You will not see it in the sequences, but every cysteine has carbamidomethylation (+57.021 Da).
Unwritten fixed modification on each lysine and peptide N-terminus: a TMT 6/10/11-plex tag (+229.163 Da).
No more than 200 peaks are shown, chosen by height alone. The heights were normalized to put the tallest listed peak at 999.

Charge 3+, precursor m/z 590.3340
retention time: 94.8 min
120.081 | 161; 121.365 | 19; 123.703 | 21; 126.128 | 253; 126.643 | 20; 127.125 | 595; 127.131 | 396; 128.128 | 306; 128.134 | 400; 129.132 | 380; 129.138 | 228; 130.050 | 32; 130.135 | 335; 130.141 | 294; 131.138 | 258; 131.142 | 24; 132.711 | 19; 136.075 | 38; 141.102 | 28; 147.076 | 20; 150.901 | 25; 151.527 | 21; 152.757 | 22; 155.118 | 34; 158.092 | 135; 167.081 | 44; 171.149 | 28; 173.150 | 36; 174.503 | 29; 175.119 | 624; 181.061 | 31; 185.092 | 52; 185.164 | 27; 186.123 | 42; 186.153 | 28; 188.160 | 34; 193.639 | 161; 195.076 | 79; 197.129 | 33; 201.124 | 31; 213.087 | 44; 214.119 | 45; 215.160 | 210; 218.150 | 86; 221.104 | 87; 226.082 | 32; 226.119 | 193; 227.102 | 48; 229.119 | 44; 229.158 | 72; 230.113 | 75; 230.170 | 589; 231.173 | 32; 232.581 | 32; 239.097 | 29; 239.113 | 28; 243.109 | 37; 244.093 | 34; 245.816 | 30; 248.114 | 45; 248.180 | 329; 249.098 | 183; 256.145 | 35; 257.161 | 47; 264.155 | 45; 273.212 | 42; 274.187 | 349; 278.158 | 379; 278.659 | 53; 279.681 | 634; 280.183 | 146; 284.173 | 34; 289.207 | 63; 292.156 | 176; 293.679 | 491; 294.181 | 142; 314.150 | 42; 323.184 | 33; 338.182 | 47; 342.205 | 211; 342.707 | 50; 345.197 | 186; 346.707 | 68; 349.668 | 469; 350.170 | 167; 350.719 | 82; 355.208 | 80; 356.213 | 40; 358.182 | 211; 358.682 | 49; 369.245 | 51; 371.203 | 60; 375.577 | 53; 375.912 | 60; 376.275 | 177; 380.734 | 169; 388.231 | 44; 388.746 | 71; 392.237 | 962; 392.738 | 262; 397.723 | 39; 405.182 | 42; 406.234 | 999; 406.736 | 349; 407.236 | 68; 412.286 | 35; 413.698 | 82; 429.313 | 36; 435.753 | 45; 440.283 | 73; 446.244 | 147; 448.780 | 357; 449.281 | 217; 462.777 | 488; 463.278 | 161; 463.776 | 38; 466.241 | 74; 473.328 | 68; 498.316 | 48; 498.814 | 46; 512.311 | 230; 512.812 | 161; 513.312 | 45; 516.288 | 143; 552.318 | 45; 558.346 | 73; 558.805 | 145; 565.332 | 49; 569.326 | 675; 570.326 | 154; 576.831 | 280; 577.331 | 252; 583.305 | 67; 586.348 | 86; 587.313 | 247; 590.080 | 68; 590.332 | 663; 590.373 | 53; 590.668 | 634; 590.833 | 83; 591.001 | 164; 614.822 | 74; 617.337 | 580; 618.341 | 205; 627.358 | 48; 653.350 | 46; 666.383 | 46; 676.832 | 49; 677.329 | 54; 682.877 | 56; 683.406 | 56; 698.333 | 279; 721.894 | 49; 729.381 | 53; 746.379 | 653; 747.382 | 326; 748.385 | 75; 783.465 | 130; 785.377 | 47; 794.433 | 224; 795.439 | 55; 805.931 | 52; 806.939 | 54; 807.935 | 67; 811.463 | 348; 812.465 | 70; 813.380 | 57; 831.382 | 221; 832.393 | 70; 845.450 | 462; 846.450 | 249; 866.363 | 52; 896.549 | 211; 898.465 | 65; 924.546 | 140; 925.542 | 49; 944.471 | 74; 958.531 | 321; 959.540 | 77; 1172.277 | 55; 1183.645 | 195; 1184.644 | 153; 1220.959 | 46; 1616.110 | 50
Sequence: RAEPQLVETQNVR
How sure: firm, 99%
Modified residues: only the fixed ones
Formula: C72[13C]4H130N23[15N]O24
Theoretical neutral mass: 1767.9794 Da
Error: +0.4 ppm
Backbone bonds with an ion: 12 of 12
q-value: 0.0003
Protein: Coiled-coil domain-containing protein 88B (CCDC88B, A6NC98)
Organism: Homo sapiens
Measured neutral mass: 1767.980 Da
Order not shown by the fragments: none
Explained peaks: 175.119 y1, 274.187 y2, 388.231 y3, 516.288 y4, 617.337 y5, 746.379 y6, 845.450 y7, 958.531 y8, 1183.645 y10, 193.639 b1++, 229.158 b2++, 586.348 b3, 293.679 b3++, 683.406 b4, 342.205 b4++, 811.463 b5, 406.234 b5++, 924.546 b6, 462.777 b6++, 512.311 b7++, 576.831 b8++, 627.358 b9++, 158.092 y1-NH3, 257.161 y2-NH3, 371.203 y3-NH3, 440.283 b2-NH3, 569.326 b3-NH3, 666.383 b4-NH3, 794.433 b5-NH3, 397.723 b5-NH3++, 682.877 b10-NH3++, 429.313 a2, 783.465 a5, 896.549 a6, 590.332 precursor+++, 186.123 int NV-CO, 201.124 int VE-CO, 214.119 int NV, 226.119 int PQ, 227.102 int EP, 229.119 int VE, 230.113 int TQ, 243.109 int QN, 230.170 tag ion, 126.128 reporter, 127.125 reporter, 127.131 reporter, 128.128 reporter, 128.134 reporter, 129.132 reporter, 129.138 reporter, 130.135 reporter, 130.141 reporter, 131.138 reporter, 131.142 reporter, 231.173 tag ion isotope, 294.181 b3++ isotope, 342.707 b4++ isotope, 406.736 b5++ isotope, 407.236 b5++ 2nd isotope, 463.278 b6++ isotope, 463.776 b6++ 2nd isotope, 512.812 b7++ isotope, 513.312 b7++ 2nd isotope, 570.326 b3-NH3 isotope, 577.331 b8++ isotope, 590.668 precursor+++ isotope, 591.001 precursor+++ 2nd isotope, 618.341 y5 isotope, 747.382 y6 isotope, 748.385 y6 2nd isotope, 795.439 b5-NH3 isotope, 812.465 b5 isotope, 846.450 y7 isotope, 925.542 b6 isotope, 959.540 y8 isotope, 1184.644 y10 isotope

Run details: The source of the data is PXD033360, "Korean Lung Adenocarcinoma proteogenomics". The sample derives from Homo sapiens. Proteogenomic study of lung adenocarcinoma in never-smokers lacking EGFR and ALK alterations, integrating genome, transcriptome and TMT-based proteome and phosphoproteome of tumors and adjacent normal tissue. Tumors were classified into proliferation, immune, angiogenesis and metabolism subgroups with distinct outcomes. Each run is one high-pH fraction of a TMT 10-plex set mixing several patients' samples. The proteins were cleaved with trypsin. The instrument was Q Exactive, and the fragmentation method was HCD.